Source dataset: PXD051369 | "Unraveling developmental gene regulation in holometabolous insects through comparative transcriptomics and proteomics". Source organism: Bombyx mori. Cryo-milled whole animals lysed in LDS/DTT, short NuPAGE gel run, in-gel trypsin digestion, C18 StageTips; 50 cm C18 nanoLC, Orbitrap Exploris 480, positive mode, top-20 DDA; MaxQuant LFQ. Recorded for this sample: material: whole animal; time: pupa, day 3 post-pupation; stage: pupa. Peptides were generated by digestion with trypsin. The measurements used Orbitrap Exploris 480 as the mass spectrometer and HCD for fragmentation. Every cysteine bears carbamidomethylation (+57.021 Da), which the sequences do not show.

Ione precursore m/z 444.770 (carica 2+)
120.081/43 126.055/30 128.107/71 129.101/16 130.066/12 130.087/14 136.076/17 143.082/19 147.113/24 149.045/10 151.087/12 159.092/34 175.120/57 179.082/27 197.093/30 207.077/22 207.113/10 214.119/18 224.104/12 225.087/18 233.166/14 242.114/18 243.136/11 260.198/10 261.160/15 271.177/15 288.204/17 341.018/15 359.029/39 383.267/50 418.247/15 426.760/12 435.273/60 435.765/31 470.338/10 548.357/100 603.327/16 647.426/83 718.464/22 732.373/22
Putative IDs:
- [Acetyl]-QAVIFLR, 0.85
Modifications: acetylation on the N-terminus; Chemical formula: C42H69N11O10; Calculated mass: 887.5229 Da; Intensity explained: 52%; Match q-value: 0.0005; Stretches of unproven order: none
Ion assignments:
m/z 548.36: y_4
m/z 647.43: y_5
m/z 435.27: y_3
m/z 175.12: y_1
m/z 120.08: Imm-F
m/z 435.77: p-H2O++
m/z 718.46: y_6
m/z 143.08: a_1
m/z 214.12: a_2
m/z 242.11: b_2
m/z 225.09: b_2-NH3
m/z 288.20: y_2
m/z 271.18: y_2-NH3
m/z 418.25: y_3-NH3
m/z 261.16: internal-IF
m/z 233.17: internal-IF-CO
m/z 224.10: b_2-H2O